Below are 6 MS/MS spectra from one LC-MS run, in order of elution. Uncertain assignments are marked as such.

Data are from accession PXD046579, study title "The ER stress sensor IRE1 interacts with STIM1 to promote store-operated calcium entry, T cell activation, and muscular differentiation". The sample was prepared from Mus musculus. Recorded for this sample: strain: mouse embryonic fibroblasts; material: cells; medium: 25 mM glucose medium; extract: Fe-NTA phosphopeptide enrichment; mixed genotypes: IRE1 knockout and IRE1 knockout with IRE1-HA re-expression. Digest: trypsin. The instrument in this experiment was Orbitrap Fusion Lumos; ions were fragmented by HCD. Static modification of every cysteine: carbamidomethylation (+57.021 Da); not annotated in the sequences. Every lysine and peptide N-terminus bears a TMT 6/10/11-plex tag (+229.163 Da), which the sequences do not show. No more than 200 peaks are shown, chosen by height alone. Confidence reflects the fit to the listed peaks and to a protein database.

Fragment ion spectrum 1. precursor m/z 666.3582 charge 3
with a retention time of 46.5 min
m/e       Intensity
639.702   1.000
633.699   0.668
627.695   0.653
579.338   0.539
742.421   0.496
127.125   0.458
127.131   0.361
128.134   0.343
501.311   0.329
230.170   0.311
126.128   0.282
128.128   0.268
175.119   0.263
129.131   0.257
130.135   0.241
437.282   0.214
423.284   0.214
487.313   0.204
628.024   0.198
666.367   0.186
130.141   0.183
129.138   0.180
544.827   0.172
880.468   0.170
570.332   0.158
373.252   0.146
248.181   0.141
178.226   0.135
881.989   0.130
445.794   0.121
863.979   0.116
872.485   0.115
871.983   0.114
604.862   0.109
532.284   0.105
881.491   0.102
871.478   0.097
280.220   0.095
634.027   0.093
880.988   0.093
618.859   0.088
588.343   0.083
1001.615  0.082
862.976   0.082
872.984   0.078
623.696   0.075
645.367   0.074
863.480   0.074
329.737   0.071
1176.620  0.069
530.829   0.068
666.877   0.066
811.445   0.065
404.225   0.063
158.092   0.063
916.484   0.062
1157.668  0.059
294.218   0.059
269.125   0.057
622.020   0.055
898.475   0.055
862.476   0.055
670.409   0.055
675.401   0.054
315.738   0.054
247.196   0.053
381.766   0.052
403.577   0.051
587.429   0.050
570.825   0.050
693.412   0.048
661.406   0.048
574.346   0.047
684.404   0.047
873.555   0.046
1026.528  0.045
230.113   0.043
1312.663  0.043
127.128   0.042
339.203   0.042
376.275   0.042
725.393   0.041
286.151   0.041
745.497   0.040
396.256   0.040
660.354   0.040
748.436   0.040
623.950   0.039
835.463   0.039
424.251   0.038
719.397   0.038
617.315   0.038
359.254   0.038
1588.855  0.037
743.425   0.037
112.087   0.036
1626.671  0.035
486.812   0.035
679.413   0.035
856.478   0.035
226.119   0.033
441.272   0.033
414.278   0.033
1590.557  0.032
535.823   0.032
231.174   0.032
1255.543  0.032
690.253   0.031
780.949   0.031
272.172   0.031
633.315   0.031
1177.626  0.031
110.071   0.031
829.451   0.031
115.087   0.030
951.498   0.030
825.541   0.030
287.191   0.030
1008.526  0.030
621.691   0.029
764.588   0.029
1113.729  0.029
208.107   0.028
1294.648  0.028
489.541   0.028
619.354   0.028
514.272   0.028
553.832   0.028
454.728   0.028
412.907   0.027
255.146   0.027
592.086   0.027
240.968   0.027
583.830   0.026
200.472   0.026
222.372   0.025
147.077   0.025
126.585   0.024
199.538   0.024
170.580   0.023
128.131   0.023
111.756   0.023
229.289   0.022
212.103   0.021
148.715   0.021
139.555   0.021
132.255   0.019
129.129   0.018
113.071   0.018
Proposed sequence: KASQQSS[Phospho]PIQTQR
Assignment confidence: 80%
Other possibilities: KASQQS[Phospho]SPIQTQR (prob. 20%)
Fragment ions (top candidate):
mz,ion
112.087,R-NH3 immonium
126.128,tag reporter
127.125,tag reporter
127.128,tag reporter
127.131,tag reporter
128.128,tag reporter
128.131,tag reporter
128.134,tag reporter
129.129,tag reporter
129.131,tag reporter
129.138,tag reporter
130.135,tag reporter
130.141,tag reporter
158.092,y1-NH3
175.119,y1
230.170,whole tag
231.174,whole tag isotope
286.151,y2-NH3
294.218,b1++
329.737,b2++
339.203,int. PIQ
373.252,b3++
404.225,y3
437.282,b4++
501.311,b5++
514.272,y4-H2O
532.284,y4
535.823,b6-H2O++
544.827,b6++
579.338,b7-H3PO4++
587.429,b1
633.699,prec-H3PO4+++
645.367,y5
660.354,prec-H2O+++
684.404,b9-H3PO4++
725.393,y6-NH3
742.421,y6
743.425,y6 isotope
745.497,b3
748.436,b10-H3PO4++
811.445,y7-H3PO4
873.555,b4
898.475,y8-H3PO4
1001.615,b5
1026.528,y9-H3PO4
1157.668,b7-H3PO4
1312.663,y12-H3PO4

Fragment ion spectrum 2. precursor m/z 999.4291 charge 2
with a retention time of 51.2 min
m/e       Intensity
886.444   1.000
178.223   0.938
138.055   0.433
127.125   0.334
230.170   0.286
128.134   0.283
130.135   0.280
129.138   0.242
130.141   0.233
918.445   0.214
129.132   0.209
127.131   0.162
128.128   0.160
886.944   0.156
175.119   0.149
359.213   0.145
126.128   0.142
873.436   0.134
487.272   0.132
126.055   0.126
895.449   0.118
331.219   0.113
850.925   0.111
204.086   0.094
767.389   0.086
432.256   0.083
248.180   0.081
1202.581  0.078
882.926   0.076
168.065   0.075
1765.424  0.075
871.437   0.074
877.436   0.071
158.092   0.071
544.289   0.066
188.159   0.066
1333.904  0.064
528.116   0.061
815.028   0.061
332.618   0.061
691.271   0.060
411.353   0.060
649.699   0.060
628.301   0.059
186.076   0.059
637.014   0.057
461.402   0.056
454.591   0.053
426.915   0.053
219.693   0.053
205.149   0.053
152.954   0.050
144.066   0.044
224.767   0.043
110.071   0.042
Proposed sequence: EQM[Oxidation]M[Oxidation]NS[Phospho]SVSSGSGSLR
Assignment confidence: 25%
Other possibilities: EQM[Oxidation]M[Oxidation]NSS[Phospho]VSSGSGSLR (prob. 20%); EQM[Oxidation]M[Oxidation]NSSVS[Phospho]SGSGSLR (prob. 15%); EQM[Oxidation]M[Oxidation]NSSVSS[Phospho]GSGSLR (prob. 15%)
Fragment ions (top candidate):
mz,ion
126.128,tag reporter
127.125,tag reporter
127.131,tag reporter
128.128,tag reporter
128.134,tag reporter
129.132,tag reporter
129.138,tag reporter
130.135,tag reporter
130.141,tag reporter
158.092,y1-NH3
175.119,y1
230.170,whole tag
331.219,a1
359.213,b1
432.256,y4
487.272,b2

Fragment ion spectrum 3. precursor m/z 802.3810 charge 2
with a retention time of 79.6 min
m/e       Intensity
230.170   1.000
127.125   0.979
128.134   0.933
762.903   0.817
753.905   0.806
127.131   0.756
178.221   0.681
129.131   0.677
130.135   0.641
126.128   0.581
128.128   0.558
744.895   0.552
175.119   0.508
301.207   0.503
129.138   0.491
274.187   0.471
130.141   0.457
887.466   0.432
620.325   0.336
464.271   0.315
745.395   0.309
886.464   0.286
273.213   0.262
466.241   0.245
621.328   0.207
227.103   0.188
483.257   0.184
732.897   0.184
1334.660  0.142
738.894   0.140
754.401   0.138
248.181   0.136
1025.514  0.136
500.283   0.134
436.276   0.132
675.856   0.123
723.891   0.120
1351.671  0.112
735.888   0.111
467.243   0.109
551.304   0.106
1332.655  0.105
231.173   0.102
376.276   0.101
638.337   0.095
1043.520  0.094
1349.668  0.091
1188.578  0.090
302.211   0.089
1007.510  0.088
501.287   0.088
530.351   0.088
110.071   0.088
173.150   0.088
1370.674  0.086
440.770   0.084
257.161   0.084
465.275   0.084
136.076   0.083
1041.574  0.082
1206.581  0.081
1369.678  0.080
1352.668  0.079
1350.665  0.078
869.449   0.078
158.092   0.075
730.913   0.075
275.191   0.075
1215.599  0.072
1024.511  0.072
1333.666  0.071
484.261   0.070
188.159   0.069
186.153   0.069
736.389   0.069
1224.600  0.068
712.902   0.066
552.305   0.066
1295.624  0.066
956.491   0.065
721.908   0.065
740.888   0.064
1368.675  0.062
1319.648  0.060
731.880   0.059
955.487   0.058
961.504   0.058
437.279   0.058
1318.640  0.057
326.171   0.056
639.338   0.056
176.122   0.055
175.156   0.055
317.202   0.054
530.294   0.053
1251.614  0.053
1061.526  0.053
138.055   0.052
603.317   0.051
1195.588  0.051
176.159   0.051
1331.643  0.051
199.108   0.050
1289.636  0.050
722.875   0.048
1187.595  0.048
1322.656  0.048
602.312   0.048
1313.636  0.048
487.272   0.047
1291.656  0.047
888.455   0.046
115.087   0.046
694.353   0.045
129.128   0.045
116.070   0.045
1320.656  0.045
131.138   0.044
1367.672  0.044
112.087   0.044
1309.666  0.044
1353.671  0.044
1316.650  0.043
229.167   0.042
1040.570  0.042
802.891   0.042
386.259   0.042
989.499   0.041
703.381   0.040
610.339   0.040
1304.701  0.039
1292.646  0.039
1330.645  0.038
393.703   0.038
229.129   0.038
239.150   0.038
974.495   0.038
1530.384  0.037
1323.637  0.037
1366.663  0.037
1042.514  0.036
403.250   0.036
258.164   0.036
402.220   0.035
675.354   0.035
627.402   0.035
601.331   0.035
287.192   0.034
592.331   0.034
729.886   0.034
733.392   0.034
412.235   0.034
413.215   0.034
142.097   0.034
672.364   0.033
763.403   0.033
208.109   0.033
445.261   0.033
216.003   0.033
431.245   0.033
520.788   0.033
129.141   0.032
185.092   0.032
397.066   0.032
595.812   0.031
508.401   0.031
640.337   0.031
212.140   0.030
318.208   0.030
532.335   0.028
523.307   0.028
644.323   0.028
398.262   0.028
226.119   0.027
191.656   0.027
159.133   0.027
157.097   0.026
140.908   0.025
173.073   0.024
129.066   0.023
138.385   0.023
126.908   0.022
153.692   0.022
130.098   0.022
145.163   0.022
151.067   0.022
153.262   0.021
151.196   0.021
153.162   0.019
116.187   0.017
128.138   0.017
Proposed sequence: AYSS[Phospho]PSTTPEVR
Assignment confidence: 95%
Other possibilities: none
Fragment ions:
mz,ion
112.087,R-NH3 immonium
126.128,tag reporter
127.125,tag reporter
127.131,tag reporter
128.128,tag reporter
128.134,tag reporter
128.138,tag reporter
129.128,tag reporter
129.131,tag reporter
129.138,tag reporter
129.141,tag reporter
130.135,tag reporter
130.141,tag reporter
131.138,tag reporter
136.076,Y immonium
158.092,y1-NH3
175.119,y1
176.122,y1 isotope
230.170,whole tag
231.173,whole tag isotope
257.161,y2-NH3
258.164,y2-NH3 isotope
273.213,a1
274.187,y2
275.191,y2 isotope
301.207,b1
302.211,b1 isotope
326.171,int. PEV
436.276,a2
437.279,a2 isotope
464.271,b2
465.275,b2 isotope
483.257,y4-NH3
484.261,y4-NH3 isotope
500.283,y4
501.287,y4 isotope
523.307,a3
551.304,b3
552.305,b3 isotope
601.331,y5
620.325,b4-H3PO4
621.328,b4-H3PO4 isotope
886.464,y8
955.487,y9-H3PO4
956.491,y9-H3PO4 isotope
1042.514,y10-H3PO4

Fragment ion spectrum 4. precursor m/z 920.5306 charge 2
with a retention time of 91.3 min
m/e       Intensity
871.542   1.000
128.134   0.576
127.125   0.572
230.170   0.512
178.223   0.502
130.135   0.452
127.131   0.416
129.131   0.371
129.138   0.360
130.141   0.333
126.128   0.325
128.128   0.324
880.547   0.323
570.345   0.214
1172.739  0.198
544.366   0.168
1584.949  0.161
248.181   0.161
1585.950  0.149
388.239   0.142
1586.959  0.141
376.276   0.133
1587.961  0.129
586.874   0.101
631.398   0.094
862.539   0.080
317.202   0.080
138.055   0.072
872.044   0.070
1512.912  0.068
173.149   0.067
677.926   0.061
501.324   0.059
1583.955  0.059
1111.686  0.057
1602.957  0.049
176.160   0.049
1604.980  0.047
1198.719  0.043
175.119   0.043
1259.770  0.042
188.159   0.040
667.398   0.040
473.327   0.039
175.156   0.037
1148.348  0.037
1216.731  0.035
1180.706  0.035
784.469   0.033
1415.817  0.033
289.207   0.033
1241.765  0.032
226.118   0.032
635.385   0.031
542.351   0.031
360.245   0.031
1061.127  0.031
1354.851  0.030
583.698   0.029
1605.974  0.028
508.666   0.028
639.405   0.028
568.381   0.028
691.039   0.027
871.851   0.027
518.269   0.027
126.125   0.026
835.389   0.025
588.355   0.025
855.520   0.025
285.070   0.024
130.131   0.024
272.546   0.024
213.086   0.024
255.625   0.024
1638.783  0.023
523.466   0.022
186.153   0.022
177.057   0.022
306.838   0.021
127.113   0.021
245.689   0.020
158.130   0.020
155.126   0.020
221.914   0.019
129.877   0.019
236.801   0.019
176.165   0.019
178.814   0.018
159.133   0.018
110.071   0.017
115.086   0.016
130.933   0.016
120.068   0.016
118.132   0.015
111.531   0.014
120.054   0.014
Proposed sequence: SALS[Phospho]PSKSPAK
Assignment confidence: 99%
Other possibilities: none
Fragment ions:
mz,ion
126.125,tag reporter
126.128,tag reporter
127.125,tag reporter
127.131,tag reporter
128.128,tag reporter
128.134,tag reporter
129.131,tag reporter
129.138,tag reporter
130.131,tag reporter
130.135,tag reporter
130.141,tag reporter
230.170,whole tag
289.207,a1
317.202,b1
360.245,a2
376.276,y1
388.239,b2
473.327,a3
501.324,b3
542.351,int. PSK
544.366,y3
570.345,b4-H3PO4
586.874,y7++
631.398,y4
667.398,b5-H3PO4
677.926,y9-H3PO4++
871.542,prec-H3PO4++
872.044,prec-H3PO4++ isotope
1111.686,b7-H3PO4
1172.739,y7
1198.719,b8-H3PO4
1241.765,y8-H3PO4
1354.851,y9-H3PO4

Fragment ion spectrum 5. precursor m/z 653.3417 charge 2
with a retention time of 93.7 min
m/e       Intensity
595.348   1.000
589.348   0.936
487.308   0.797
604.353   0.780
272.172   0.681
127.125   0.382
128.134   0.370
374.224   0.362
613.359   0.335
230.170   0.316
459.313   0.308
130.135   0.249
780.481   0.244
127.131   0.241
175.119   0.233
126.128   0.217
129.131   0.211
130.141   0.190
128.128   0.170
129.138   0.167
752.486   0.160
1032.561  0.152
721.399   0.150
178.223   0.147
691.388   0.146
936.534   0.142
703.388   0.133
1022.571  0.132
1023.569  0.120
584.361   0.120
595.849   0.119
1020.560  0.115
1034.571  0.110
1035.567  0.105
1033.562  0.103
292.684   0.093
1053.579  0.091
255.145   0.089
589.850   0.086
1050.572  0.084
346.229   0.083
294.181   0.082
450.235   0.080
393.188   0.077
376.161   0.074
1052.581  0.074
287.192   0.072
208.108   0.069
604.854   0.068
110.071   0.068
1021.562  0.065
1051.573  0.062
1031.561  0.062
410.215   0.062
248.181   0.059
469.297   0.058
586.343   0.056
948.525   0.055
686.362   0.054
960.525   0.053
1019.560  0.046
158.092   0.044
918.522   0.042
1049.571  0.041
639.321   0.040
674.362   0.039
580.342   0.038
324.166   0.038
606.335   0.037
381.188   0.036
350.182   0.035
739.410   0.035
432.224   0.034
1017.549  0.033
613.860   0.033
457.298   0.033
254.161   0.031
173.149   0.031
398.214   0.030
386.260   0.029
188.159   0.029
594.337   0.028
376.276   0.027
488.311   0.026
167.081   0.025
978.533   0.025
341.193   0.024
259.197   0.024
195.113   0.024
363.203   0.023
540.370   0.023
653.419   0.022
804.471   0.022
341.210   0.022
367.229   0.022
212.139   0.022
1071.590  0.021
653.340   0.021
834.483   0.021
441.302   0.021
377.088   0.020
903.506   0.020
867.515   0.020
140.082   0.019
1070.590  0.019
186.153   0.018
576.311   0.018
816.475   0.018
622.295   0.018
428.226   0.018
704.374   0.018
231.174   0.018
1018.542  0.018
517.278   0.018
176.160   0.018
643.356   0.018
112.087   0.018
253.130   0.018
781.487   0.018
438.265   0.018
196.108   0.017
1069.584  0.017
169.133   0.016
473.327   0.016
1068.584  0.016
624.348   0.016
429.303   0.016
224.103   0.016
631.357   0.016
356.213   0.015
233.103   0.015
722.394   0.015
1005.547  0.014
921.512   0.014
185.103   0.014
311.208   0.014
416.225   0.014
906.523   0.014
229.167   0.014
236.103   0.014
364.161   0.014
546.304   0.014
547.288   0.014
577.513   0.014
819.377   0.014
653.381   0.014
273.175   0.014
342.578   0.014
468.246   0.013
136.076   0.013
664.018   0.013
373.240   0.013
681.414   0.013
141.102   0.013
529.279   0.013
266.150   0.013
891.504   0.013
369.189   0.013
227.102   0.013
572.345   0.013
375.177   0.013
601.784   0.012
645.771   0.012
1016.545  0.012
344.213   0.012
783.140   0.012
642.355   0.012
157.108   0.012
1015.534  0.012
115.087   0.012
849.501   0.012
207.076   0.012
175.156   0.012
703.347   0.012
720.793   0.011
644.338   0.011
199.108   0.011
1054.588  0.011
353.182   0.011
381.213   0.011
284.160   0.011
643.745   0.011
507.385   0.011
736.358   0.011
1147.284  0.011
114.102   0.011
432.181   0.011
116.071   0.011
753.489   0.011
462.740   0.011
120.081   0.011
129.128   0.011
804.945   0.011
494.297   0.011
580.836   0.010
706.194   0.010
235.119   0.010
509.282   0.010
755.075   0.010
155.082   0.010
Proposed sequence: GSLPPVSS[Phospho]PR
Assignment confidence: 99%
Other possibilities: none
Fragment ions:
mz,ion
112.087,R-NH3 immonium
126.128,tag reporter
127.125,tag reporter
127.131,tag reporter
128.128,tag reporter
128.134,tag reporter
129.128,tag reporter
129.131,tag reporter
129.138,tag reporter
130.135,tag reporter
130.141,tag reporter
157.108,y1-H2O
158.092,y1-NH3
175.119,y1
195.113,int. PP
230.170,whole tag
231.174,whole tag isotope
254.161,y2-H2O
255.145,y2-NH3
259.197,a1
266.150,int. PVS-H2O
272.172,y2
273.175,y2 isotope
284.160,int. PVS
287.192,b1
294.181,int. PPV
341.193,y3-H3PO4
346.229,a2
356.213,b2-H2O
374.224,b2
381.213,int. PPVS
428.226,y4-H3PO4
459.313,a3
469.297,b3-H2O
487.308,b3
488.311,b3 isotope
584.361,b4
604.353,prec-H3PO4++
604.854,prec-H3PO4++ isotope
624.348,y6-H3PO4
644.338,prec-H2O++
653.340,prec++
653.419,a5
681.414,b5
721.399,y7-H3PO4
752.486,a6
753.489,a6 isotope
780.481,b6
781.487,b6 isotope
819.377,y7
834.483,y8-H3PO4
849.501,b7-H2O
867.515,b7
921.512,y9-H3PO4
936.534,b8-H3PO4

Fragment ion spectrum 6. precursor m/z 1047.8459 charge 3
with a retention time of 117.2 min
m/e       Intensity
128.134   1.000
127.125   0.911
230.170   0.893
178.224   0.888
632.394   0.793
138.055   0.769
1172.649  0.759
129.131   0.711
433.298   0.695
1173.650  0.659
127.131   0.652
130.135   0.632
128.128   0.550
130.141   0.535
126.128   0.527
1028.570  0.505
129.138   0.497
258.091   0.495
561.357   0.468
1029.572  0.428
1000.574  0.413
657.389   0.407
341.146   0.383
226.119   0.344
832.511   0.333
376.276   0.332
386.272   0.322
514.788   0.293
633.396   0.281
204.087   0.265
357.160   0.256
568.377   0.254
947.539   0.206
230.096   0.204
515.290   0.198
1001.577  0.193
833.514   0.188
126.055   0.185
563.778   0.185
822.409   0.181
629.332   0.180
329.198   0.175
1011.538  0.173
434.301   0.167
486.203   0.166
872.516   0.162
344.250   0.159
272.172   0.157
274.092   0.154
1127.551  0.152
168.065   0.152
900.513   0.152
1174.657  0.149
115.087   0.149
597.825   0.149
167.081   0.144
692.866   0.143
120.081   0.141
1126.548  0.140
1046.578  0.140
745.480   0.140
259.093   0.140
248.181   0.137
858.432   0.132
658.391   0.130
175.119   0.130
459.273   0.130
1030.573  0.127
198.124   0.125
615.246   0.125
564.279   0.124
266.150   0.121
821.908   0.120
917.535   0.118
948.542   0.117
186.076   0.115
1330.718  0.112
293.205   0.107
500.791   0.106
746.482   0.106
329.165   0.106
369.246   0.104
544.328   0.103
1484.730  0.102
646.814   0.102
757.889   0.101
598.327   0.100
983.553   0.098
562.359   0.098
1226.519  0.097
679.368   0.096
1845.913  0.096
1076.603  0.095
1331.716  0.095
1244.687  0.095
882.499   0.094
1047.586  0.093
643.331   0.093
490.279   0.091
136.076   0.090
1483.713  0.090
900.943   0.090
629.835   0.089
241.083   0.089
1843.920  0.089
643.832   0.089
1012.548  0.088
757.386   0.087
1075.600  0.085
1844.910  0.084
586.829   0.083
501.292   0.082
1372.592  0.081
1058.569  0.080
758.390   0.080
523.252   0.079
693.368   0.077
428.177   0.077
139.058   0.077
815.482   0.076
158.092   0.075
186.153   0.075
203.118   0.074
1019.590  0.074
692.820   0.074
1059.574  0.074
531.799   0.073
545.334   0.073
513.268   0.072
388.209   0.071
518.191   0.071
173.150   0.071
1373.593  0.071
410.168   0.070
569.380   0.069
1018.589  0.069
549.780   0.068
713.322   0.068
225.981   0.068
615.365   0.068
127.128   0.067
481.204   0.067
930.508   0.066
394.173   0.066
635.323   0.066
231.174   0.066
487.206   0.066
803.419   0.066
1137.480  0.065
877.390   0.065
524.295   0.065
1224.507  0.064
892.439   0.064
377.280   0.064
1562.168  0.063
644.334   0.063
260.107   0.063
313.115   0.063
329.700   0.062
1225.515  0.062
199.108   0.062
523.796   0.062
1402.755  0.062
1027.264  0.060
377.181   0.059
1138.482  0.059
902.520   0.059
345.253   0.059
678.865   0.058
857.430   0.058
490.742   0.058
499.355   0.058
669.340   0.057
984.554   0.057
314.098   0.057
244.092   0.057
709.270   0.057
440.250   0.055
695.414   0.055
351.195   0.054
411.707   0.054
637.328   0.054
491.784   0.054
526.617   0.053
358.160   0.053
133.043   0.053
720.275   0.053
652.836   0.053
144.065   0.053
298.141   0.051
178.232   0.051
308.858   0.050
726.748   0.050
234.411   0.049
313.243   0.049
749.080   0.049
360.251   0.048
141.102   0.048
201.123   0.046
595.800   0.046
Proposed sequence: RIS[Phospho]SSSAQPCVEEASAPQDSLAQGK
Assignment confidence: 45%
Other possibilities: RISSS[Phospho]SAQPCVEEASAPQDSLAQGK (prob. 30%); RISS[Phospho]SSAQPCVEEASAPQDSLAQGK (prob. 15%); RISSSS[Phospho]AQPCVEEASAPQDSLAQGK (prob. 10%)
Fragment ions (top candidate):
mz,ion
126.128,tag reporter
127.125,tag reporter
127.128,tag reporter
127.131,tag reporter
128.128,tag reporter
128.134,tag reporter
129.131,tag reporter
129.138,tag reporter
130.135,tag reporter
130.141,tag reporter
133.043,C(cam) immonium
230.170,whole tag
231.174,whole tag isotope
341.146,int. PQD
357.160,int. PCV
358.160,int. VEE
376.276,y1
377.280,y1 isotope
386.272,b1
411.707,b5-H2O++
428.177,int. PQDS
433.298,y2
434.301,y2 isotope
486.203,int. PCVE
487.206,int. PCVE isotope
490.742,b7-H2O++
499.355,b2
514.788,b8-H3PO4++
515.290,b8-H3PO4++ isotope
518.191,int. CVEE
544.328,y3-NH3
545.334,y3-NH3 isotope
561.357,y3
562.359,y3 isotope
563.778,b8++
564.279,b8++ isotope
568.377,b3-H3PO4
569.380,b3-H3PO4 isotope
586.829,y9++
615.246,int. PCVEE
615.365,y4-NH3
632.394,y4
633.396,y4 isotope
643.331,b10-H3PO4++
643.832,b10-H3PO4++ isotope
644.334,b10-H3PO4++ 2nd isotope
692.866,b11-H3PO4++
693.368,b11-H3PO4++ isotope
745.480,y5
746.482,y5 isotope
757.386,b12-H3PO4++
757.889,b12-H3PO4++ isotope
758.390,b12-H3PO4++ 2nd isotope
815.482,y6-NH3
821.908,b13-H3PO4++
822.409,b5-H2O
832.511,y6
833.514,y6 isotope
857.430,b14-H3PO4++
900.513,b7-H3PO4
900.943,b15-H3PO4++
930.508,y7-NH3
947.539,y7
948.542,y7 isotope
1028.570,b8-H3PO4
1029.572,b8-H3PO4 isotope
1030.573,b8-H3PO4 2nd isotope
1058.569,y8-NH3
1059.574,y8-NH3 isotope
1075.600,y8
1076.603,y8 isotope
1126.548,b8
1127.551,b8 isotope
1172.649,y9
1173.650,y9 isotope
1174.657,y9 2nd isotope
1330.718,y11
1331.716,y11 isotope